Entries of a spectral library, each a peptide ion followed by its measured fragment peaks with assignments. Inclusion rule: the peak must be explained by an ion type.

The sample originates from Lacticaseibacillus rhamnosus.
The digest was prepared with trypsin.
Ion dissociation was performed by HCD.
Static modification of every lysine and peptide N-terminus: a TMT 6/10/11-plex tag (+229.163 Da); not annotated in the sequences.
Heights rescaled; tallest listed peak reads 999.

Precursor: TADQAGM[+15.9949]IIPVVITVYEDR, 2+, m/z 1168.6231
175.119 209 y1
230.171 74 cleaved tag
331.218 59 b1
517.282 264 b3
645.341 115 b4
716.378 113 b5
773.400 52 b6
856.436 64 b7-64
969.525 88 b8-64
1082.603 115 b9-64
1136.624 465 parent-64(2+)
1137.126 999 parent-64(2+) iso1
1146.605 114 b9
1190.642 164 y10
1303.730 58 y11
1755.966 49 y16-64
Posterior probability: 99%

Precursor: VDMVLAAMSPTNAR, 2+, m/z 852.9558
175.119 373 y1
230.170 841 cleaved tag
301.245 368 a1
444.265 999 b2
575.306 267 b3
674.376 482 b4
787.458 490 b5
847.404 249 y8
858.497 268 b6
918.449 247 y9
929.534 463 b7
1261.647 434 y12
1376.668 358 y13
Posterior probability: 99%